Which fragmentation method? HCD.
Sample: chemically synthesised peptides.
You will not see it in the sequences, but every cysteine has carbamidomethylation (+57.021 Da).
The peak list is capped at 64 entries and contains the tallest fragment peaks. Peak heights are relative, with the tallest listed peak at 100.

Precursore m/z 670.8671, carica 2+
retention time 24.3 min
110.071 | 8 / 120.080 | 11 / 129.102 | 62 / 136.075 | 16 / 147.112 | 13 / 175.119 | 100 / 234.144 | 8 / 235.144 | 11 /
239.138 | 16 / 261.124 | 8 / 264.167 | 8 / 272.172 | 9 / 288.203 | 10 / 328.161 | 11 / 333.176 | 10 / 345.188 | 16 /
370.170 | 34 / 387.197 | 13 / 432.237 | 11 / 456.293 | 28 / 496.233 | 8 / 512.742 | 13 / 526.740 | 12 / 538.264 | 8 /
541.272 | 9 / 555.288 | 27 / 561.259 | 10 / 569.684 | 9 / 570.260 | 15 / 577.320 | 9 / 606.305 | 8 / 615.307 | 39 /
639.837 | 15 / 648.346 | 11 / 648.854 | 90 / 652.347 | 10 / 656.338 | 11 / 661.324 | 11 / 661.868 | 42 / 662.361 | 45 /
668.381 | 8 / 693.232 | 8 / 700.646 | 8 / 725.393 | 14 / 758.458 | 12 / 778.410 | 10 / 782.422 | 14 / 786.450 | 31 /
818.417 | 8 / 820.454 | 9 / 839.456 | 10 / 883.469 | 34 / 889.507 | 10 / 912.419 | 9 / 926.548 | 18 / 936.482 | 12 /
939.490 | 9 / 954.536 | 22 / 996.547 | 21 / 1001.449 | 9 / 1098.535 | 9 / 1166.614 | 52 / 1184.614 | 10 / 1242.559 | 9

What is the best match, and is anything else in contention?
TSRITGGLPAPDR (prob. 0.99)

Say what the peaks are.
175.119 is y1 | 328.161 is b3-NH3 | 345.188 is b3 | 370.170 is y3-NH3 | 387.197 is y3 | 538.264 is y5-NH3 | 555.288 is y5 | 656.338 is b7-NH3 | 661.868 is prec-H2O(2+) | 662.361 is prec-NH3(2+) | 725.393 is y7 | 782.422 is y8 | 786.450 is b8 | 883.469 is y9 | 954.536 is b10 | 996.547 is y10 | 1166.614 is b12

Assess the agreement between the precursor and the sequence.
A theoretical m/z of 670.8677 puts the error at -0.9 ppm.